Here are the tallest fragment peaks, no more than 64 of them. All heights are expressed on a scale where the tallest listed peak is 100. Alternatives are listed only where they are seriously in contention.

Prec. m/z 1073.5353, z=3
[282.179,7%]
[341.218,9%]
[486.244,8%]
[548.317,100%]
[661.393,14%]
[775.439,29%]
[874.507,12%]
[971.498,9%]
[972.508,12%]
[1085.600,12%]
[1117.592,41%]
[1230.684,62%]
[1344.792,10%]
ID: LINDGGSDDSESSLATAQNILNEVNLPLYR
P(correct): 0.60
Other possibilities: another sequence or form (prob. 0.40)
Identified fragments:
341.218,b(3)
548.317,y(4)
661.393,y(5)
775.439,y(6)
874.507,y(7)
1117.592,y(9)
1230.684,y(10)

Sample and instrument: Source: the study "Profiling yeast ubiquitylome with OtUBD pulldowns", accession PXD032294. The sample under study is from Saccharomyces cerevisiae. The sample: material: whole cell lysate, affinity pulldown eluate; medium: YPD; time: mid-exponential phase. Cleavage enzyme: trypsin. Which instrument? Q Exactive.